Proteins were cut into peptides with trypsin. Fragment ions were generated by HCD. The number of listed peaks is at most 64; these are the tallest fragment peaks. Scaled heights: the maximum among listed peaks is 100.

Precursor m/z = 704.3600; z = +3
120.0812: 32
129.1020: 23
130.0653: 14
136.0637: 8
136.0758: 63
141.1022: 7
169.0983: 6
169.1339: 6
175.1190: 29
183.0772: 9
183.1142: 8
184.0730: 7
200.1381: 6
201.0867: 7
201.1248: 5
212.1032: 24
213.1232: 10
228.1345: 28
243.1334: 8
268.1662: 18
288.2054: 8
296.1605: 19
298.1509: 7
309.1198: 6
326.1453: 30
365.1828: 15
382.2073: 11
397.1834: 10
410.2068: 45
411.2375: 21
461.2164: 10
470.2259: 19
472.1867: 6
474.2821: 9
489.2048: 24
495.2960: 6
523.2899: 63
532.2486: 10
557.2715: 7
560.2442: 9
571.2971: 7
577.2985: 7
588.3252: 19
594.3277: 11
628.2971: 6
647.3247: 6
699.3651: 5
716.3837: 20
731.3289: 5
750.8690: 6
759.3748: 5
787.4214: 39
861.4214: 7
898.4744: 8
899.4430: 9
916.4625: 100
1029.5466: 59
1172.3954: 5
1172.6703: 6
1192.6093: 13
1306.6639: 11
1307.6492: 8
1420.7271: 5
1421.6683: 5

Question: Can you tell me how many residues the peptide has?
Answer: The peptide is 18 residues long.

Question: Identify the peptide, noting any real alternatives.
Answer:
* [Gln->pyro-Glu]-QAINLAPNNYIEAQNWLR (0.99)

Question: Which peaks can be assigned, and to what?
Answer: y(1)+ (175.1190), y(2)+ (288.2054), y(3)+ (474.2821), y(4)+ (588.3252), y(5)+ (716.3837), y(6)+ (787.4214), y(7)+ (916.4625), y(8)+ (1029.5466), y(9)+ (1192.6093), y(10)+ (1306.6639), y(12)++ (759.3748), b(2)+ (183.0772), b(3)+ (296.1605), b(4)+ (410.2068), b(5)+ (523.2899), b(6)+ (594.3277), y(4)-NH3+ (571.2971), y(7)-NH3+ (899.4430), y(12)-NH3++ (750.8690), b(6)-NH3+ (577.2985), a(3)+ (268.1662), a(4)+ (382.2073), a(5)+ (495.2960), int. AP-CO (141.1022), int. AP (169.0983), int. IN-CO (200.1381), int. EA (201.0867), int. PN (212.1032), int. IN (228.1345), int. IE (243.1334), int. PNN (326.1453), int. APNN (397.1834), imm. Y (136.0758)